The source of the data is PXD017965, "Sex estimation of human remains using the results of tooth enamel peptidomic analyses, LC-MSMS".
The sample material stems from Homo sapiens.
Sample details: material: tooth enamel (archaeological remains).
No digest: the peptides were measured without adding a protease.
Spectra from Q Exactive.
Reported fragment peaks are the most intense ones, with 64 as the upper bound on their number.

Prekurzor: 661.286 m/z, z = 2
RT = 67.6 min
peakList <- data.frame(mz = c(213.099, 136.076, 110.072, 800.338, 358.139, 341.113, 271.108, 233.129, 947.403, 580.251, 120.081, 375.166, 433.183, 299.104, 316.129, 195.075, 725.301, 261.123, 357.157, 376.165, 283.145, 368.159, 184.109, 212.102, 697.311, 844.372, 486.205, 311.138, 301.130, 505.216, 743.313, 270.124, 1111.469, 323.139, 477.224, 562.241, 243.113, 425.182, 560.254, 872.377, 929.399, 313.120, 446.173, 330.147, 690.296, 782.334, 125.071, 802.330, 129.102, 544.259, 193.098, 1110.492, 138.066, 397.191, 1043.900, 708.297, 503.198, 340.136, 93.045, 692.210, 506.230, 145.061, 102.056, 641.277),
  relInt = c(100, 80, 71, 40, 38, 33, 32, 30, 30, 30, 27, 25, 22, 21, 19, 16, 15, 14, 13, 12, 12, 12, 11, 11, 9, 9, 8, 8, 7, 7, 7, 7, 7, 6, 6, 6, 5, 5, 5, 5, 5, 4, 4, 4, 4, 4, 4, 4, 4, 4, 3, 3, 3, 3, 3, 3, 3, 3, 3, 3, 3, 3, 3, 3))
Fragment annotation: 213.099 y2; 376.165 y3; 433.183 y4; 580.251 y5; 743.313 y6; 800.338 y7; 947.403 y8; 212.102 b2; 375.166 b3; 195.075 b2-NH3; 357.157 b3-H2O; 358.139 b3-NH3; 725.301 b6-NH3; 184.109 a2; 233.129 int(PY-CO); 261.123 int(PY); 283.145 int(YF-CO); 301.130 int(YH); 311.138 int(YF); 368.159 int(YFG); 425.182 int(GYFG); 505.216 int(FGYH); 110.072 H immonium; 120.081 F immonium; 136.076 Y immonium
Assignment: NPYFGYFGYHG
Conf.: near certain
Mods: none; Monoisotopic mass: 1320.5564 Da; Explained intensity: 71%; Cleavages seen: 8 of 10; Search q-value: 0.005; From protein: Enamelin (ENAM, Q9NRM1); Protein's organism: Homo sapiens; Precursor neutral mass: 1320.557 Da; Residues whose order the peaks leave open: N1-P2, H10-G11